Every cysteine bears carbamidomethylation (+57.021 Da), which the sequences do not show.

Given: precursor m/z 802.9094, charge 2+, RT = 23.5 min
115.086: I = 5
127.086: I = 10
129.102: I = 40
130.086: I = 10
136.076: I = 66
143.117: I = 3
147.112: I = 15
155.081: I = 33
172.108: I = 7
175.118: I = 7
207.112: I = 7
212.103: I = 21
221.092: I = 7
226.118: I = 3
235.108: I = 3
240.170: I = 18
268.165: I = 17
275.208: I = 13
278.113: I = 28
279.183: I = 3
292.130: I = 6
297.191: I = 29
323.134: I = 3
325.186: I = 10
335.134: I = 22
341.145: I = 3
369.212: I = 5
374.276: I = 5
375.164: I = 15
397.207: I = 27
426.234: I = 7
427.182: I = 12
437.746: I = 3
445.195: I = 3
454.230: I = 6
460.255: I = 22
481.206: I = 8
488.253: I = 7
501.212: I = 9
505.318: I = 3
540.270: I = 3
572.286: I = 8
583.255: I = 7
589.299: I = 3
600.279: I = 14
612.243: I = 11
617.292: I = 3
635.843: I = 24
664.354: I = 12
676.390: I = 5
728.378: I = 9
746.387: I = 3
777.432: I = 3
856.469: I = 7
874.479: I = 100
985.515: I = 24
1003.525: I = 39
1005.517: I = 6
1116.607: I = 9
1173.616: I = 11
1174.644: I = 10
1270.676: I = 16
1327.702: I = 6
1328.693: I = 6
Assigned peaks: 874.48 [y8]; 136.08 [imm Y]; 129.10 [y1-H2O]; 1003.53 [y9]; 155.08 [int GP]; 278.11 [b2]; 397.21 [int PGIE]; 985.52 [y9-H2O]; 635.84 [y12++]; 335.13 [b3]; 212.10 [int GPG]; 268.17 [int PGI]; 1270.68 [y12]; 375.16 [int YGPG]; 147.11 [y1]; 600.28 [int PTGNMV]; 275.21 [y2]; 664.35 [y13++]; 1173.62 [y11]; 130.09 [y1-NH3]; 325.19 [int GPGI]; 127.09 [int GP-CO]; 501.21 [int PTGNM]; 1116.61 [y10]; 856.47 [y8-H2O]; 221.09 [int YG]; 1327.70 [y13]; 374.28 [y3]; 777.43 [y7]; 437.75 [y8++]; 505.32 [y4]
Best match: [Carbamyl]-AYGPGIEPTGNMVKK (prob. 0.99)
Modified residues: carbamylation on the N-terminus; Mass error: +0.9 ppm; Protein match: Filamin-A (FLNA, P21333); Protein positions: 286-300; Residues whose order the peaks leave open: A1-Y2, T9-N11

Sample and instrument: The specimen is from Homo sapiens. Recorded for this sample: material: lung tissue; clinical group: adjacent non-tumor lung; method: label-free LC-MS/MS, Q Exactive, basic reversed-phase fractionation; fraction: bRPLC fraction 12. Cleaved with trypsin. The fragmentation method was HCD.